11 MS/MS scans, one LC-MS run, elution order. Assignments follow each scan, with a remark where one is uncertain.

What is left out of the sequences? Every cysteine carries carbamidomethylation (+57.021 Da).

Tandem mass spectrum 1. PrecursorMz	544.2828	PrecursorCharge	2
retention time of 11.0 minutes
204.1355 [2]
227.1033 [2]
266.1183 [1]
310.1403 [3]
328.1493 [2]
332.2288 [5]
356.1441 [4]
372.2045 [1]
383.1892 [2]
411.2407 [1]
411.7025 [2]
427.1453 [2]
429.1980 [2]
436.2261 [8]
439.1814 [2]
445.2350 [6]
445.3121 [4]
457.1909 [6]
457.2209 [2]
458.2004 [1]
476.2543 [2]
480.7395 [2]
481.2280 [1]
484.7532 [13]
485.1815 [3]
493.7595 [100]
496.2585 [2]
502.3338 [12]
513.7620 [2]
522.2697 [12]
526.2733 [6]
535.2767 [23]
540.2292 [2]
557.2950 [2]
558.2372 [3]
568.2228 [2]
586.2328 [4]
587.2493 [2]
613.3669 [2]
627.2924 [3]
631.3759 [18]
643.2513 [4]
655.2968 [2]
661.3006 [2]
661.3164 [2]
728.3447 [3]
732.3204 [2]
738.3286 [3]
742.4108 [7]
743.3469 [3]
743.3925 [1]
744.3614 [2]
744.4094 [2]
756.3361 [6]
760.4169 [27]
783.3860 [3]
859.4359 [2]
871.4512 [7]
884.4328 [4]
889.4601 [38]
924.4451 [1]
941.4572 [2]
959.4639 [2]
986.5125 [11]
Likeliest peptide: TPEEEGLKGK (99%)
Formula: C46H78N12O18
Calculated monoisotopic mass: 1086.5557 Da
Identified fragments: y2 204.1355, y3 332.2288, y4 445.3121, y5 502.3338, y6 631.3759, y7 760.4169, y8 889.4601, y8++ 445.2350, y9 986.5125, y9++ 493.7595, b3 328.1493, b4 457.1909, b5 586.2328, b6 643.2513, b7 756.3361, b8 884.4328, b9 941.4572, y6-H2O 613.3669, y7-H2O 742.4108, y7-NH3 743.3925, y8-H2O 871.4512, y8-H2O++ 436.2261, y9-H2O++ 484.7532, b3-H2O 310.1403, b4-H2O 439.1814, b5-H2O 568.2228, b7-H2O 738.3286, a4 429.1980, a5 558.2372, a7 728.3447, precursor-H2O++ 535.2767, PE internal 227.1033, PEE internal 356.1441

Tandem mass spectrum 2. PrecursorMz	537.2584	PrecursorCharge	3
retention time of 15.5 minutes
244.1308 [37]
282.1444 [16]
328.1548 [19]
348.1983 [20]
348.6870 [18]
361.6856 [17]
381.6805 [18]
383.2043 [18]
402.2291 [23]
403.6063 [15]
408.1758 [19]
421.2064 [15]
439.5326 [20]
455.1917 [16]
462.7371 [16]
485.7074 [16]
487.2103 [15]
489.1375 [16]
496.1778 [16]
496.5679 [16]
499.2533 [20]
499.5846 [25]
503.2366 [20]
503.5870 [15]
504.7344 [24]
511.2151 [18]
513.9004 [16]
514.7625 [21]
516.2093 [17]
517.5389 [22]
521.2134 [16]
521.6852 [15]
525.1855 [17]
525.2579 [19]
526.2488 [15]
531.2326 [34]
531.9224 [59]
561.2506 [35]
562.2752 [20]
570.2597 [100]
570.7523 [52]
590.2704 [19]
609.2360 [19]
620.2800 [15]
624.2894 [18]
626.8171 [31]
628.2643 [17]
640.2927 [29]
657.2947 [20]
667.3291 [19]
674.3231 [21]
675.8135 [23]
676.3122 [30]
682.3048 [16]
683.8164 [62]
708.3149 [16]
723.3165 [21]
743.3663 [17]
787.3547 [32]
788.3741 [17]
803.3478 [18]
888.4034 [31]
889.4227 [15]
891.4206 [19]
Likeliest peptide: DKNIGGHTFGGYSEK (99%)
Formula: C70H104N20O24
Calculated monoisotopic mass: 1608.7532 Da
Identified fragments: y4 526.2488, y6 640.2927, y7 787.3547, y8 888.4034, y11++ 570.2597, y13++ 683.8164, b2 244.1308, b7++ 361.6856, b12++ 624.2894, y9-NH3++ 504.7344, y11-H2O++ 561.2506, b14-H2O++ 723.3165

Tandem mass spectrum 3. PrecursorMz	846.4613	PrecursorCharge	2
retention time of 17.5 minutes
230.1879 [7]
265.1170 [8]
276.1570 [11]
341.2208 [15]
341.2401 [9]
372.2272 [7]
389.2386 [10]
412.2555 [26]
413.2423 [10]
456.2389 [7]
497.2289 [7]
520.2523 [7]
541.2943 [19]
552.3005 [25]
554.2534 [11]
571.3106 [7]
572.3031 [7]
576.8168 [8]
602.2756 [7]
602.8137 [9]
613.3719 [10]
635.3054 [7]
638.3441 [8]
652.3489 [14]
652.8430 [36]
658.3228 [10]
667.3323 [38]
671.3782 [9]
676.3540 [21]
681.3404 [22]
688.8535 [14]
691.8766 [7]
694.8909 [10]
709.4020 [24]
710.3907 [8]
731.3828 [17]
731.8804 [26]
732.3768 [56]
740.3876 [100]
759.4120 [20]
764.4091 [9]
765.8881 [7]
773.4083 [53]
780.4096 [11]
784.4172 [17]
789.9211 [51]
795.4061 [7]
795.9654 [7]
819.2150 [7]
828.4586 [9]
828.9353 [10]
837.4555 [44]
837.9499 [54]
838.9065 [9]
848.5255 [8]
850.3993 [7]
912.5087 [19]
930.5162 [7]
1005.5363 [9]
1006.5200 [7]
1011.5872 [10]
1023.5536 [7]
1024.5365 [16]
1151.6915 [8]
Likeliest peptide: LVQAEKDKVEYLEK (99%)
Formula: C76H126N18O25
Calculated monoisotopic mass: 1690.9142 Da
Identified fragments: y2 276.1570, y3 389.2386, y4 552.3005, y5 681.3404, y6 780.4096, y8 1023.5536, y11++ 676.3540, y12++ 740.3876, y13++ 789.9211, b3 341.2208, b4 412.2555, b5 541.2943, b7 784.4172, b8 912.5087, b9 1011.5872, b11++ 652.3489, b13++ 773.4083, y8-H2O 1005.5363, y8-NH3 1006.5200, y12-H2O++ 731.3828, y12-NH3++ 731.8804, b13-H2O++ 764.4091, precursor-H2O++ 837.4555, precursor-NH3++ 837.9499

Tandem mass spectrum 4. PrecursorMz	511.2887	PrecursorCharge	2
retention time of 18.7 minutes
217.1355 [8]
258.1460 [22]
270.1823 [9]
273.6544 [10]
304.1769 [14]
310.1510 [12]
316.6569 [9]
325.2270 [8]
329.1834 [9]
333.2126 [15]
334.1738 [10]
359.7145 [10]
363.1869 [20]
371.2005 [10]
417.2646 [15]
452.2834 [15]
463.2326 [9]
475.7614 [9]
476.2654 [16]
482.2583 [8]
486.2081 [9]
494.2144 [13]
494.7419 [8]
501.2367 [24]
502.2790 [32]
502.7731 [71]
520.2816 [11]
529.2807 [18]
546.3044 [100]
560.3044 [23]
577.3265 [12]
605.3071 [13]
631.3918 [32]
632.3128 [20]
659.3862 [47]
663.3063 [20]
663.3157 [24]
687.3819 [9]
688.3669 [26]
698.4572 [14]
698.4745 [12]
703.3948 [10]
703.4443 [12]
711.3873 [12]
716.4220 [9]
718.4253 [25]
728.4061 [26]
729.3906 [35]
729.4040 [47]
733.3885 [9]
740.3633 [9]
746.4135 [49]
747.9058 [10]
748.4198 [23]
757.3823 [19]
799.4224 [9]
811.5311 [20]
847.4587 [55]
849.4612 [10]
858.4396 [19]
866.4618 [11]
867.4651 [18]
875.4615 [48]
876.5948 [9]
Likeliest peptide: RFLELSEK (50%) / RFIELSEK (50%)
These differ only by I and L, which have the same mass.
Identified fragments, assuming the first: y3 363.1869, y4 476.2654, y5 605.3071, b2 304.1769, b3 417.2646, b4 546.3044, b4++ 273.6544, b5 659.3862, b6 746.4135, b7 875.4615, y2-H2O 258.1460, y7-H2O 847.4587, b4-NH3 529.2807, b6-H2O 728.4061, b6-NH3 729.3906, b7-NH3 858.4396, a5 631.3918, a6 718.4253, precursor-H2O++ 502.2790, precursor-NH3++ 502.7731

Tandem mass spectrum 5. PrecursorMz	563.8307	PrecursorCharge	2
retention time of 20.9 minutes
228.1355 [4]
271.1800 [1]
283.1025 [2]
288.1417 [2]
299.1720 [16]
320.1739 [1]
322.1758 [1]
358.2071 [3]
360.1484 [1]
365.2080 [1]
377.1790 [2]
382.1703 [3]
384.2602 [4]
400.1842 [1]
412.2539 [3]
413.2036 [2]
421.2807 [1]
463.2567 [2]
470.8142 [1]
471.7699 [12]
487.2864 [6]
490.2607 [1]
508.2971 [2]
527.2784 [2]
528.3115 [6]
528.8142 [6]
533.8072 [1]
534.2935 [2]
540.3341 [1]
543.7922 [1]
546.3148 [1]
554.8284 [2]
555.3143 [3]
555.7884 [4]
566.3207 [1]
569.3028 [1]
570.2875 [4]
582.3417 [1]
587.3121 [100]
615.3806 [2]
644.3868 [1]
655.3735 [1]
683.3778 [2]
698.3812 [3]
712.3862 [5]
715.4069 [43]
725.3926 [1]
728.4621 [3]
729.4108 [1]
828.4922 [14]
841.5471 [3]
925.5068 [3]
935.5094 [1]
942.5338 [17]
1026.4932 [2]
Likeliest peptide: ALNIKPLSDR (99%)
Formula: C49H87N15O15
Calculated monoisotopic mass: 1125.6506 Da
Identified fragments: y3 377.1790, y4 490.2607, y5 587.3121, y6 715.4069, y6++ 358.2071, y7 828.4922, y8 942.5338, y8++ 471.7699, y9++ 528.3115, b3 299.1720, b4 412.2539, y3-NH3 360.1484, y5-H2O 569.3028, y5-NH3 570.2875, y6-NH3 698.3812, y8-NH3 925.5068, y8-NH3++ 463.2567, b9-NH3 935.5094, a4 384.2602, precursor-H2O++ 554.8284, precursor-NH3++ 555.3143, LN internal 228.1355, PLSD internal 413.2036, y9++ M+1 528.8142

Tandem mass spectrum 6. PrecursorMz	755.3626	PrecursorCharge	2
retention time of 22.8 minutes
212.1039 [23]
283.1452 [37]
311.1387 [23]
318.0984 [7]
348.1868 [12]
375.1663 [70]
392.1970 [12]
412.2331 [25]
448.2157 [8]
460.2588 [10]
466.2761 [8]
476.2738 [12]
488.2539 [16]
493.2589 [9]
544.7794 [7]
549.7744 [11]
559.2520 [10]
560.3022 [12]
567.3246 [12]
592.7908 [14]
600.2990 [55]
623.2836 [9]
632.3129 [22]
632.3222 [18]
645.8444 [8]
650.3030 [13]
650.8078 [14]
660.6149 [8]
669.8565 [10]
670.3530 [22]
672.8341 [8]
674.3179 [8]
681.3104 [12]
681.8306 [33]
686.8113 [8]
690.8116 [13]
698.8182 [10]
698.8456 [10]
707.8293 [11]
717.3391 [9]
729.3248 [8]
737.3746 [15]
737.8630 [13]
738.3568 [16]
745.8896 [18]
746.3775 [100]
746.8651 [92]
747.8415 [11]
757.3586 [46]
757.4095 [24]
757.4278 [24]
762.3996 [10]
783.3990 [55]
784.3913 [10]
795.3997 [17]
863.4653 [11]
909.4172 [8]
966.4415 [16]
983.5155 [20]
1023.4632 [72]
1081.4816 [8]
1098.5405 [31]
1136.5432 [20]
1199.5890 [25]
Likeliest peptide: FYTDSISETYKR (99%)
Formula: C68H100N16O23
Calculated monoisotopic mass: 1508.7147 Da
Identified fragments: y3 466.2761, y4 567.3246, y6 783.3990, y8 983.5155, y9 1098.5405, y9++ 549.7744, y10 1199.5890, y10++ 600.2990, y11++ 681.8306, b2 311.1387, a2 283.1452

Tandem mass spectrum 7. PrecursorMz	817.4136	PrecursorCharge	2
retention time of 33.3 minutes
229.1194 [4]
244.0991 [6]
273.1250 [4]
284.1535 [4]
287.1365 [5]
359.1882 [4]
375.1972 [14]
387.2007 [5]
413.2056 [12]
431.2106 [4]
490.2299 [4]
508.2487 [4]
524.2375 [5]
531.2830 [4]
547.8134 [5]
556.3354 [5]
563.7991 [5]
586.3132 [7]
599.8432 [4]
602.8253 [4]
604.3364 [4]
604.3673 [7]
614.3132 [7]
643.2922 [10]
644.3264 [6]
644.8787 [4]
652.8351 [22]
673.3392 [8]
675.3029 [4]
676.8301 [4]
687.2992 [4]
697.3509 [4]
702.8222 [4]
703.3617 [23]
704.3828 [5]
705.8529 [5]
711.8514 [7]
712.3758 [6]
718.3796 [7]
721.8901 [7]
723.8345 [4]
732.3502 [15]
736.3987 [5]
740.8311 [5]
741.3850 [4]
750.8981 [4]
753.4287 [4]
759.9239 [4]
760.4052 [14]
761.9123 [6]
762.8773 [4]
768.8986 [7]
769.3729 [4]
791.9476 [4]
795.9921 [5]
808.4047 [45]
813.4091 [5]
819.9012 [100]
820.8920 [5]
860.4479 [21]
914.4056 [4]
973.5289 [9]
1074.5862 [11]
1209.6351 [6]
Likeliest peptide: DLTTETIKEIDAER (99%)
Formula: C68H116N18O28
Calculated monoisotopic mass: 1632.8206 Da
Identified fragments: y3 375.1972, y4 490.2299, y6 732.3502, y7 860.4479, y8 973.5289, y9 1074.5862, y11++ 652.8351, y12++ 703.3617, b2 229.1194, b4 431.2106, y2-NH3 287.1365, y11-NH3++ 644.3264, y13-H2O++ 750.8981, b4-H2O 413.2056, b6-H2O 643.2922, b10-H2O++ 563.7991, precursor-H2O++ 808.4047

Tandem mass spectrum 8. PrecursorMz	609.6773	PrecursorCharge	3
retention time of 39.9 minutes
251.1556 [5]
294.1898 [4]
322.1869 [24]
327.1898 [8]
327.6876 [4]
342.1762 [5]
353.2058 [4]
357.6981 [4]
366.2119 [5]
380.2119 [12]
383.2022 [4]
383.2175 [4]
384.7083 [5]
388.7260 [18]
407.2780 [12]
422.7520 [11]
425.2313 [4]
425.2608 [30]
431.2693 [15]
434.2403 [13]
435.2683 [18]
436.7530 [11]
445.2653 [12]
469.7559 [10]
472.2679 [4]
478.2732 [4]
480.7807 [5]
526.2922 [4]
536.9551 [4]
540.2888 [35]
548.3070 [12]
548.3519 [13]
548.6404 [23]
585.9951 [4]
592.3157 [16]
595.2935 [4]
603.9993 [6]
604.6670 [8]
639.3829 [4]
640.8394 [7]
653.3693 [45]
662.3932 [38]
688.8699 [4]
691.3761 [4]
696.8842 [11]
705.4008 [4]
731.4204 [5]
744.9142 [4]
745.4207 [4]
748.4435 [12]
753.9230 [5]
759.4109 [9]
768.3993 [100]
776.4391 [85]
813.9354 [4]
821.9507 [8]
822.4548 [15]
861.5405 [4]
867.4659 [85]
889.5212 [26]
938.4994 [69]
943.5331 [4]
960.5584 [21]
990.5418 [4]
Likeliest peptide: AIHILNNLAVDLDHLR (99%)
Formula: C81H135N25O23
Calculated monoisotopic mass: 1826.0163 Da
Identified fragments: y3 425.2608, y4 540.2888, y5 653.3693, y5++ 327.1898, y6 768.3993, y6++ 384.7083, y7 867.4659, y7++ 434.2403, y8 938.4994, y8++ 469.7559, y9++ 526.2922, y12++ 696.8842, y14++ 821.9507, y14+++ 548.3070, y15+++ 585.9951, b3 322.1869, b4 435.2683, b5 548.3519, b6 662.3932, b7 776.4391, b7++ 388.7260, b8 889.5212, b8++ 445.2653, b9 960.5584, b9++ 480.7807, y7-H2O++ 425.2313, y13-NH3++ 744.9142, b7-NH3 759.4109, b7-NH3++ 380.2119, b8-NH3++ 436.7530, b9-NH3 943.5331, b9-NH3++ 472.2679, a3 294.1898, a4 407.2780, a7 748.4435, precursor-NH3+++ 603.9993, LNN internal 342.1762, HILN internal 478.2732, y14+++ M+1 548.6404, y13-NH3++ M+1 745.4207, y14++ M+1 822.4548

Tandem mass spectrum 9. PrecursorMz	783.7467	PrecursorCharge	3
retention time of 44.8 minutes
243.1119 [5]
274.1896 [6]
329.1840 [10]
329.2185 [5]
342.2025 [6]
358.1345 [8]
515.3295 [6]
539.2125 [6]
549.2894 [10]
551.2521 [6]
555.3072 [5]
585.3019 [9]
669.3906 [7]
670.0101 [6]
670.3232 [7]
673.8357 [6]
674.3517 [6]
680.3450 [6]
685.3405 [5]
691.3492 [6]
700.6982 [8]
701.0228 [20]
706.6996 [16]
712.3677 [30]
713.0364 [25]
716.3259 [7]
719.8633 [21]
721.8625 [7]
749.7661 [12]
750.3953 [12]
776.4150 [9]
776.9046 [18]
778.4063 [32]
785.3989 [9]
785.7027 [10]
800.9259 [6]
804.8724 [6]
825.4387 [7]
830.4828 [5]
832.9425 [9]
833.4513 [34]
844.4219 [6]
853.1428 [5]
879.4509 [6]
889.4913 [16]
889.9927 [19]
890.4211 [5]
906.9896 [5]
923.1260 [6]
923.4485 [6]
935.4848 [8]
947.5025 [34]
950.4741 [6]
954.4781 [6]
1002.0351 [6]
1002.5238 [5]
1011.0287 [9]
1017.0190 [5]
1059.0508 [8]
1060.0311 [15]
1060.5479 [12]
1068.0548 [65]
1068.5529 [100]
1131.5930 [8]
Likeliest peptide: TINQDLLIFNIESWLAHHGK (90%)
Formula: C108H165N29O30
Calculated monoisotopic mass: 2348.2277 Da
Identified fragments: y5 549.2894, y8 935.4848, y12++ 719.8633, y13++ 776.4150, y14++ 832.9425, y15++ 889.4913, y17++ 1011.0287, y18++ 1068.0548, y18+++ 712.3677, b3 329.1840, b6 685.3405, y17-H2O++ 1002.0351, y17-NH3++ 1002.5238, y18-H2O++ 1059.0508, DLL internal 342.2025, NQD internal 358.1345, y15++ M+1 889.9927, y18++ M+1 1068.5529

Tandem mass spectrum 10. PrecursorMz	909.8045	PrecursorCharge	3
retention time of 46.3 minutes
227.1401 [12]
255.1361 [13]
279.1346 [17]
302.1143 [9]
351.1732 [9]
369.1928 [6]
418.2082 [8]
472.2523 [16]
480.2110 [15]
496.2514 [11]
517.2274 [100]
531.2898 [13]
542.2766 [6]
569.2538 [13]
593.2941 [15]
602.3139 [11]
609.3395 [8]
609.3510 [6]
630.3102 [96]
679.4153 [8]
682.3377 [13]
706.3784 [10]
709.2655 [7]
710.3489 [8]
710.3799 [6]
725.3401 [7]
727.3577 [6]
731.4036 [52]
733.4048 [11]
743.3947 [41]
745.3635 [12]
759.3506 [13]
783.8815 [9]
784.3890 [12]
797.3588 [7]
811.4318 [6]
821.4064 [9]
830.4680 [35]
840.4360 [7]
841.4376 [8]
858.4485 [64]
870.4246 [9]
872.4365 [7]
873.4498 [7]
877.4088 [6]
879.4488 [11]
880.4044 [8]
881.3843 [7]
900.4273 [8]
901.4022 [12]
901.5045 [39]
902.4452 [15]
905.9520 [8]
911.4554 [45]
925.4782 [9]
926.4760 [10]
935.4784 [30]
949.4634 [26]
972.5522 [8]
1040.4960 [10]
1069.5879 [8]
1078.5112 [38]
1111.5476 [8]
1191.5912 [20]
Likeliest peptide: WSLPGGFIPIDQDIDTAAVTVLNER (90%)
Formula: C123H191N31O39
Calculated monoisotopic mass: 2726.3915 Da
Identified fragments: y3 418.2082, y4 531.2898, y6 731.4036, y7 830.4680, y8 901.5045, y9 972.5522, y17++ 935.4784, b7 745.3635, b8 858.4485, y15-H2O++ 821.4064, y17-H2O++ 926.4760, b3-H2O 369.1928, b7-H2O 727.3577, b8-H2O 840.4360, PGGFI internal 472.2523, PIDQD internal 569.2538, PIDQDI internal 682.3377
Probable second peptide in the scan: DWFDGSWNTTLSAYR/2 at m/z 909.91, with b2 302.1143, y4 496.2514, y6 710.3799, y7 811.4318, y9 1111.5476

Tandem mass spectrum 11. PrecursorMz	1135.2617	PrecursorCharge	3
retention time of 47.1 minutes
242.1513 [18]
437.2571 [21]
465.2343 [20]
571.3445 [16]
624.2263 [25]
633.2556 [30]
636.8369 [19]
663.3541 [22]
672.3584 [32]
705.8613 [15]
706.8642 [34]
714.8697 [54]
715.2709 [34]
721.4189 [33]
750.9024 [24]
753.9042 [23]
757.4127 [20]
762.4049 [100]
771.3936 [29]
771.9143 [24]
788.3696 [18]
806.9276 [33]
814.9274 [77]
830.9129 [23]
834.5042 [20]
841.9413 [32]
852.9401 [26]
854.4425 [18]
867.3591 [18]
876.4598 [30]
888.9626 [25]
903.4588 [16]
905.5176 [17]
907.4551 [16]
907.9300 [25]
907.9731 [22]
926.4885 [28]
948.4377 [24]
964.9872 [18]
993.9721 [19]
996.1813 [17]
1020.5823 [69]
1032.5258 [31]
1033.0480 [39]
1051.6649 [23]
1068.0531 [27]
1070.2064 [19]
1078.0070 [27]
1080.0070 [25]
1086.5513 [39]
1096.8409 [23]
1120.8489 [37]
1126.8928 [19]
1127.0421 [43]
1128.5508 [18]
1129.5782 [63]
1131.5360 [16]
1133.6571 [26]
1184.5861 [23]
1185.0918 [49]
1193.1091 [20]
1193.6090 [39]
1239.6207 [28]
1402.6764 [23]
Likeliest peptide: VVGSDSDKIQQIASISANNDEVIGELIATAFAK (90%)
Formula: C147H243N39O53
Calculated monoisotopic mass: 3402.7518 Da
Identified fragments: y7 721.4189, y8 834.5042, y10 1020.5823, y11 1133.6571, y16++ 852.9401, b8 788.3696, b14++ 714.8697, b16++ 814.9274, b18++ 907.4551, b14-H2O++ 705.8613, b15-H2O++ 762.4049, b17-NH3++ 841.9413, b21-NH3++ 1078.0070, b22-H2O++ 1127.0421, precursor-NH3+++ 1129.5782

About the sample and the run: The material is from Flavobacterium sp. F52. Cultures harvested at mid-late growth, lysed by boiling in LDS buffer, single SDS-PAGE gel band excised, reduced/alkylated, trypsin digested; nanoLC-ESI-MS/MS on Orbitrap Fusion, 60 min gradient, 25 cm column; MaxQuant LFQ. The sample: strain: DSM2064 (UW101); material: whole cells; medium: minimal A medium with xyloglucan. Enzyme used for proteolysis: trypsin. The mass spectrometer was Orbitrap Fusion.